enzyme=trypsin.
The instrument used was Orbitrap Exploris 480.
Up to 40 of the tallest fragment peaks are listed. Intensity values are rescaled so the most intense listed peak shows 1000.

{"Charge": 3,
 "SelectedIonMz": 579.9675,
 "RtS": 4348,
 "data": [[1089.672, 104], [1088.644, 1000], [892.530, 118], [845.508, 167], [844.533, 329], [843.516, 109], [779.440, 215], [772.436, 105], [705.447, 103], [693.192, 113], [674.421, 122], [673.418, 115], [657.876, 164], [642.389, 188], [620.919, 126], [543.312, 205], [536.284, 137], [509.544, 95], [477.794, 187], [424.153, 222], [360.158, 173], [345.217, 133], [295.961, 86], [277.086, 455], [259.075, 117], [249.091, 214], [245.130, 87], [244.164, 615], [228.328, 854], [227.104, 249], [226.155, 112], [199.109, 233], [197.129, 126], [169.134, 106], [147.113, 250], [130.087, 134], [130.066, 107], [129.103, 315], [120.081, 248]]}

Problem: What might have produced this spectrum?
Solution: M[Oxidation]EFPEPVIHVAVEPK
Assignment confidence: 99%

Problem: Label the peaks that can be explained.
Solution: 120.08 immonium F | 129.10 y1-H2O+ | 130.09 y1-NH3+ | 147.11 y1+ | 169.13 int PV-CO | 197.13 int PV | 199.11 int PE-CO | 226.16 y2-H2O+ | 227.10 int PE | 244.16 y2+ | 245.13 int FP | 249.09 a2+ | 259.08 b2-H2O+ | 277.09 b2+ | 360.16 b3-CH4SO+ | 424.15 b3+ | 543.31 y5+ | 642.39 y6+ | 657.88 y12++ | 779.44 y7+ | 892.53 y8+ | 1088.64 y10+

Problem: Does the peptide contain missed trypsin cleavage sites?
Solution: No.